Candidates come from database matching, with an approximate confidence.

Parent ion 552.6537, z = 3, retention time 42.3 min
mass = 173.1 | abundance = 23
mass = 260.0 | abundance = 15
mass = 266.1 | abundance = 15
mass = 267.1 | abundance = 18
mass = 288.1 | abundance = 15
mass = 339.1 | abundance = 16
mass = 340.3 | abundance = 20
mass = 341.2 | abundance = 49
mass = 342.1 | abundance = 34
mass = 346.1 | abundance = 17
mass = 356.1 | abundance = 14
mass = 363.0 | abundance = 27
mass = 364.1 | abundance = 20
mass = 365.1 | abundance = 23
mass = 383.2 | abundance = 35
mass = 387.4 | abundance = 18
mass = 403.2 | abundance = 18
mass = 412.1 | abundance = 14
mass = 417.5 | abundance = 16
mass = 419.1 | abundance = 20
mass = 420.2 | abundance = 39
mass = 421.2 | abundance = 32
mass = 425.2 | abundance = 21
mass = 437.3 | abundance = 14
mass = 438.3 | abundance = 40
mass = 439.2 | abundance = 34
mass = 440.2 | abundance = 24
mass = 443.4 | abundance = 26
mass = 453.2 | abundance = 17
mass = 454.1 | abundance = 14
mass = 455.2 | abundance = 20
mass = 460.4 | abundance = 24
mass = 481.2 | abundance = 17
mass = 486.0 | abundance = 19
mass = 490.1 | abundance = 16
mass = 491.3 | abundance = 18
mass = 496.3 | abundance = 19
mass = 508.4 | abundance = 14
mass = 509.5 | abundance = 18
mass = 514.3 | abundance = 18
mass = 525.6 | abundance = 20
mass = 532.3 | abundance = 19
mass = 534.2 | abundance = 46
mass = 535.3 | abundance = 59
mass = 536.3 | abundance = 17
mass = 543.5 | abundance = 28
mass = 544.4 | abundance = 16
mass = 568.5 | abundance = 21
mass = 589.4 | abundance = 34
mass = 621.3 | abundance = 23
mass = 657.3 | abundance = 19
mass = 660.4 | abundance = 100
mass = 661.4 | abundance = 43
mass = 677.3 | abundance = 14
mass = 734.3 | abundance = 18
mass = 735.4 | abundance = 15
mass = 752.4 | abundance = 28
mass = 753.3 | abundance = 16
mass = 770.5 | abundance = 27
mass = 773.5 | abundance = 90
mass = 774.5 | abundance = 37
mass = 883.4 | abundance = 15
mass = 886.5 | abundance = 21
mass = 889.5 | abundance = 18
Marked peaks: 387.4 y7 2+ | 443.4 y4-NH3 | 460.4 y4 | 514.3 a5 | 534.2 b10 2+ | 589.4 y5 | 657.3 b6 | 660.4 y6 | 661.4 y6 M+1 | 752.4 b7-H2O | 753.3 b7-H2O M+1 | 770.5 b7 | 773.5 y7 | 774.5 y7 M+1 | 886.5 y8
Proposed peptide: ITTPEDLIIAESIIK
Estimated confidence: 0.99
Modified residues: none
Elemental formula: C75H130N16O25
Calculated mass: 1654.9393 Da
Bond coverage: 6 of 14
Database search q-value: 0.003

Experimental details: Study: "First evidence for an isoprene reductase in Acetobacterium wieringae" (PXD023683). Conditions of this sample: organism: enrichment culture (Acetobacterium wieringae and Comamonas sp.); material: cells; medium: H2/bicarbonate minimal medium; treatment: no isoprene; time: 10 days. The sample was digested using trypsin. Note that the data were acquired on Orbitrap Fusion Lumos with HCD fragmentation. Fragment m/z values are accurate only to about 0.5.